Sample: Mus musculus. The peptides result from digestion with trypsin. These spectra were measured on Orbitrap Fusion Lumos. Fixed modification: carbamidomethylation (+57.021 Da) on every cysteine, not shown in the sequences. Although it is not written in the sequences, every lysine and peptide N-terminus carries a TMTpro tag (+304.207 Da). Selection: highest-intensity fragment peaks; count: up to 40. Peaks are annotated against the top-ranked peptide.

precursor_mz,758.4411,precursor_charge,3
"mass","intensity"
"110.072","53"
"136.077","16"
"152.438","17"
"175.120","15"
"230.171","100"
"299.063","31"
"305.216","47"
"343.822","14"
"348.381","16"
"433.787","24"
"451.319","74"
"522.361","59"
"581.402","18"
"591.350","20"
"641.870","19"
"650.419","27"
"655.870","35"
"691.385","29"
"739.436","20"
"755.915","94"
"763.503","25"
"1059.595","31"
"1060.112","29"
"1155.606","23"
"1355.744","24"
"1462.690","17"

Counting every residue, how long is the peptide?
The peptide has 11 residues.

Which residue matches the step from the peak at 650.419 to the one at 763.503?
Between the peaks lies a gap of 113.084, matching leucine or isoleucine (L/I), for which the residue mass is 113.084.

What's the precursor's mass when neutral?
Applying (m/z − 1.00728) × 3 yields 2272.301 Da.

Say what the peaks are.
451.319,y1 +K
522.361,y2 +A
650.419,y3 +Q
763.503,y4 +L
433.787,b2^2+ +KE
591.350,b4^2+ +WE
655.870,b5^2+ +E
691.385,b6^2+ +A
755.915,b7^2+ +E
305.216,cleaved tag

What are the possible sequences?
KEWEEAELQAK
Estimated confidence: almost certain, 99%
Lower-ranked matches: none

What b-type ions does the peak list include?
b2, b4, b5, b6 and b7.

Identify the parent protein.
Amyloid beta precursor like protein 2 (Aplp2, Q06335), residues 354 to 364 (shared; other genes: 1).

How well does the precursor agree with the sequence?
The deviation from the calculated m/z of 758.4368 is +5.7 ppm.